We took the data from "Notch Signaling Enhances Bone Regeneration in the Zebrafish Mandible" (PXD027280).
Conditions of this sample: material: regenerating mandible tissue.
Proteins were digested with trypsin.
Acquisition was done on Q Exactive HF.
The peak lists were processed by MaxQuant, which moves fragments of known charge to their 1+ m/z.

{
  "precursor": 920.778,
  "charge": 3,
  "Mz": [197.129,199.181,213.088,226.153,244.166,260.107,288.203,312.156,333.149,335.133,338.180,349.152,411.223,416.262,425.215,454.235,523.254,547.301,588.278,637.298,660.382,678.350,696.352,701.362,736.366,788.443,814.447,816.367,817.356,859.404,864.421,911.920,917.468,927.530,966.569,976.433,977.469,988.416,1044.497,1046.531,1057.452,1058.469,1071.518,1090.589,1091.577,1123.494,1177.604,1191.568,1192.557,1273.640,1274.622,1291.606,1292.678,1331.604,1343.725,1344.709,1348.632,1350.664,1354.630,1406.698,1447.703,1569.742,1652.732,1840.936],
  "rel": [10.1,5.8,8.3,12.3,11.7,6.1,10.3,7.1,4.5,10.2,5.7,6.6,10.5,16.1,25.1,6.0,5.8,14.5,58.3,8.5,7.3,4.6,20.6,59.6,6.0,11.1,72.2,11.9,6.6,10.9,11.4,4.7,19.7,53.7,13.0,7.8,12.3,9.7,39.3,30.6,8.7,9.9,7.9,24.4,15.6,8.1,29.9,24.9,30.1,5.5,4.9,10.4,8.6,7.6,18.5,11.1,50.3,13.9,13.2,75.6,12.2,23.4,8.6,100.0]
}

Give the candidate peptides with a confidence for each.
#1 VPVDPSTYGQFYGGDSYIILYSYR (prob. 99%)

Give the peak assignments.
1406.70 [y12] | 814.45 [y6] | 701.36 [y5] | 588.28 [y4] | 927.53 [y7] | 1044.50 [b10] | 425.22 [y3] | 1191.57 [b11] | 1090.59 [y8] | 1569.74 [y13] | 696.35 [b7] | 1354.63 [b12] | 859.40 [b8] | 411.22 [b4] | 197.13 [b2] | 1652.73 [b16-18] | 213.09 [int. DP] | 312.16 [int. PVD] | 349.15 [int. YGQ] | 338.18 [y2] | 1274.62 [y10-18] | 678.35 [b7-18]

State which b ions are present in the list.
b2, b4, b7, b8, b10, b11 and b12.

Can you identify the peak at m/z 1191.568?
m/z 1191.568 is identified as b11, representing the first 11 residues (VPVDPSTYGQF), charge 1+.

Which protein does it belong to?
Gelsolin (gsna, A0A8M9P366), residues 406 to 429.